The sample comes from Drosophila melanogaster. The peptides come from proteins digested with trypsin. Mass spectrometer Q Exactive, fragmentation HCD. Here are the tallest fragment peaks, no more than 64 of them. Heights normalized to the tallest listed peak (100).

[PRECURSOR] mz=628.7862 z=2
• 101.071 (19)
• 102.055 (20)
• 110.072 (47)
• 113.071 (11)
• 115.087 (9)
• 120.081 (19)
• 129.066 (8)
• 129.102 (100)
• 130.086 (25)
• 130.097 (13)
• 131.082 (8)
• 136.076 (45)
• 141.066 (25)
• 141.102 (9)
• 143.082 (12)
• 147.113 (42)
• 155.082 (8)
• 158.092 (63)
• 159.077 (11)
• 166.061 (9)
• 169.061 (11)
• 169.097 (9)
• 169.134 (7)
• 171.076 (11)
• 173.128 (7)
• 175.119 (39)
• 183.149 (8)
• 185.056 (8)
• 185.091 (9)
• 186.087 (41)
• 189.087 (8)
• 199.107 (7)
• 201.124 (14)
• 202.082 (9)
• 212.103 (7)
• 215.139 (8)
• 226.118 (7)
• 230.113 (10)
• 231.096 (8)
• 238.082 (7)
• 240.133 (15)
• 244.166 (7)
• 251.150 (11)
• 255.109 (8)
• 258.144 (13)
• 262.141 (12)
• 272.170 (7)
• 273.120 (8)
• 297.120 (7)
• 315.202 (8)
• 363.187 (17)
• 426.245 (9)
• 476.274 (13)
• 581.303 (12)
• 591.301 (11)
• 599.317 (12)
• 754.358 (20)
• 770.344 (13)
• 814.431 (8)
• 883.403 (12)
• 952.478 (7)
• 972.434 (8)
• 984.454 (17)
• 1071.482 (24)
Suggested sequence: NASTEYDLTDK - almost certain
Molecular formula: C52H81N13O23 | Monoisotopic mass: 1255.5568 Da | Precursor error: +0.8 ppm | Matched intensity: 48% | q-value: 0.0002 | Observed mass: 1255.558 Da | Stretches of unproven order: N1-A2
Annotated peaks: immonium E 102.055 | y1-H2O 129.102 | y1-NH3 130.086 | immonium Y 136.076 | y1 147.113 | a2 158.092 | b2-NH3 169.061 | b2 186.087 | b3-H2O 255.109 | y2 262.141 | b3 273.120 | y3 363.187 | y4 476.274 | y5 591.301 | y6 754.358 | y7 883.403 | y8 984.454 | y9 1071.482